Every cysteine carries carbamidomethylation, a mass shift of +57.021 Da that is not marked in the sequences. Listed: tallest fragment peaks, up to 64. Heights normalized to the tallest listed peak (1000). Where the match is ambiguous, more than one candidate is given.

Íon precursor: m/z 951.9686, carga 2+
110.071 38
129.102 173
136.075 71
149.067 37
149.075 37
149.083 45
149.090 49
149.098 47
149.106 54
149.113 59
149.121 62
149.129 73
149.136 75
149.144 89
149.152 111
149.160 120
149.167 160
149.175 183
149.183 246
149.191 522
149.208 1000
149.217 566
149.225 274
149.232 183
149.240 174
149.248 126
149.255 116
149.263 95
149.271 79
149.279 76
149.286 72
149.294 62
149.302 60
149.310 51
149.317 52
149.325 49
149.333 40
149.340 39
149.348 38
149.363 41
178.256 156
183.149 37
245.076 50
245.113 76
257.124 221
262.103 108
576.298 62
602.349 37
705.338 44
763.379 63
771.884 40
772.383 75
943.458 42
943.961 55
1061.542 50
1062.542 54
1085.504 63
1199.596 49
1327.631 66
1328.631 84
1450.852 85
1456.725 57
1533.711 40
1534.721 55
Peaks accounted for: 262.10: y2 +NE, 576.30: y5 +KSV, 705.34: y6 +E, 1061.54: y9 +KDI, 1533.71: y13, 257.12: b3 +AGQ, 1085.50: b10, 1327.63: b12 +IE, 771.88: b14²⁺ +KS, 245.08: y2-NH3, 763.38: b14-NH3²⁺, 943.46: parent-NH3²⁺, 943.96: parent-NH3²⁺ iso1, 1062.54: y9 iso1, 1328.63: b12 iso1, 1534.72: y13 iso1
Leading candidate: AGQIDDLEKDIEKSVNE
Assignment confidence: high, 90%
Also possible: none close
Theoretical neutral mass: 1901.9218 Da
Mass error: +0.4 ppm
Explained intensity: 15%
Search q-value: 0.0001
Observed mass: 1901.923 Da

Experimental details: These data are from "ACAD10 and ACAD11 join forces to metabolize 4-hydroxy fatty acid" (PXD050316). Sample organism: Homo sapiens. The study examines how ACAD10 and ACAD11 metabolize 4-hydroxy fatty acids and how ACAD10 is internally cleaved during maturation. This dataset contains proteomic analysis of HA-tagged ACAD10 pulled down from HepG2 cells, used to map the internal cleavage site of ACAD10 by searching with trypsin or GluC (semi-specific) digestion settings. Conditions of this sample: material: cell lysate affinity pull-down; extract: anti-HA pull-down. enzyme=Glu-C. Acquired on Orbitrap Fusion Lumos with HCD.